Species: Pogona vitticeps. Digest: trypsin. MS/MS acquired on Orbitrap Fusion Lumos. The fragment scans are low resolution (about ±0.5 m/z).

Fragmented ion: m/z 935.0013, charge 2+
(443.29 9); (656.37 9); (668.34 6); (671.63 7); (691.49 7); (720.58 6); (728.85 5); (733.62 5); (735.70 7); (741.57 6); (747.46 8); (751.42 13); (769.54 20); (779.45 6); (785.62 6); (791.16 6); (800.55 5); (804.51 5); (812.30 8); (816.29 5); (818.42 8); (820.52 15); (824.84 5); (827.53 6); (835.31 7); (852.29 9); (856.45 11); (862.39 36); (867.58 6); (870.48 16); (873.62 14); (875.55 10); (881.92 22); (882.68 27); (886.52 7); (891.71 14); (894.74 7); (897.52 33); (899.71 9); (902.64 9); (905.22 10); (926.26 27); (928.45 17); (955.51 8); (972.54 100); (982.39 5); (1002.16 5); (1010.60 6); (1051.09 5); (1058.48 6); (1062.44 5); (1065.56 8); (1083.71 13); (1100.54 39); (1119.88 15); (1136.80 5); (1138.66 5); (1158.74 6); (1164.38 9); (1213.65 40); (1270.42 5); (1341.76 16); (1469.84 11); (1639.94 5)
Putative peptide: TQGLQKLQPGAGSQGATAR
Conf.: 0.99
Other contenders: none found
Molecular formula: C77H133N27O27 | Precursor mass error: +0.9 ppm | Cleavages seen: 9 of 18 | Source protein: Pyrin domain-containing protein (LOC110086382, A0ABM5EIL7) | Protein's organism: Pogona vitticeps | Precursor neutral mass: 1867.988 Da | Stretches of unproven order: T1-Q2, G3-L4, G12-R19
Peak identities:
747.46: y8
818.42: y9
875.55: y10
972.54: y11
1100.54: y12
1213.65: y13
1341.76: y14
671.63: y14^2
1469.84: y15
1639.94: y17
820.52: y17^2
656.37: b6
769.54: b7
897.52: b8
800.55: y9-H2O
955.51: y11-NH3
751.42: b7-H2O
741.57: a7
926.26: p-H2O^2